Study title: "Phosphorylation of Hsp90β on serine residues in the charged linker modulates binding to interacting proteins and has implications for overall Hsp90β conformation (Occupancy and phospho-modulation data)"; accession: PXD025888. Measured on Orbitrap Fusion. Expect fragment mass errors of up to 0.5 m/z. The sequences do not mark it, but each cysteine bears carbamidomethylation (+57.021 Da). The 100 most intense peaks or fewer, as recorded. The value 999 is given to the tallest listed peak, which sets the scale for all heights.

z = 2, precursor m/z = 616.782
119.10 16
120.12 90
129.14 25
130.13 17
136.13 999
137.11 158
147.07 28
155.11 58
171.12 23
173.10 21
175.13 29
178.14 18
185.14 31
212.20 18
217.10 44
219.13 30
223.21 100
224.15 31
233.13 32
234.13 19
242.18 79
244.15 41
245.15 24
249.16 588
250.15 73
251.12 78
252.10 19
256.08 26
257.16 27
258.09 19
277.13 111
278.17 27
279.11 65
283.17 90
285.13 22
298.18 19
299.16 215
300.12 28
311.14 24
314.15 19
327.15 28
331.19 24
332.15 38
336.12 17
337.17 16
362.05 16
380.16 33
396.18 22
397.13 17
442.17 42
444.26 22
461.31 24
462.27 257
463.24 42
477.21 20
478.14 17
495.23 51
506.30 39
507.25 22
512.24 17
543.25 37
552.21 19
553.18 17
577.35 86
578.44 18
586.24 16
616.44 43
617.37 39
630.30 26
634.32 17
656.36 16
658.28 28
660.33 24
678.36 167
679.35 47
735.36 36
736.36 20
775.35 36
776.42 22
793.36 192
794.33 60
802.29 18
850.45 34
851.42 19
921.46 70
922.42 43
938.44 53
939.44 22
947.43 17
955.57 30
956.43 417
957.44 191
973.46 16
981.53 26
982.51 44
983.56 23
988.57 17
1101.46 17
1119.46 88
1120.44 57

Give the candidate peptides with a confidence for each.
LYYDTDYGSK(+8) (0.99)

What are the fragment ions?
imm Y	136.13
y1+	155.11
y2+	242.18
a2+	249.16
b2+	277.13
y3+	299.16
y4-H2O+	444.26
y4+	462.27
y4+ iso1	463.24
y5+	577.35
y5+ iso1	578.44
y6-H2O+	660.33
y6+	678.36
y6+ iso1	679.35
y7-H2O+	775.35
y7+	793.36
y7+ iso1	794.33
y8-H2O+	938.44
y8+	956.43
y8+ iso1	957.44
y9+	1119.46
y9+ iso1	1120.44

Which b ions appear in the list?
b2.

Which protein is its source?
Something about silencing protein 10 (UTP3, Q9NQZ2), residues 135 to 144.

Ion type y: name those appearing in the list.
y1, y2, y3, y4, y5, y6, y7, y8 and y9.

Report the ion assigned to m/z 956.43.
m/z 956.43 corresponds to y8+, i.e. the last 8 residues (YDTDYGSK), charge 1+.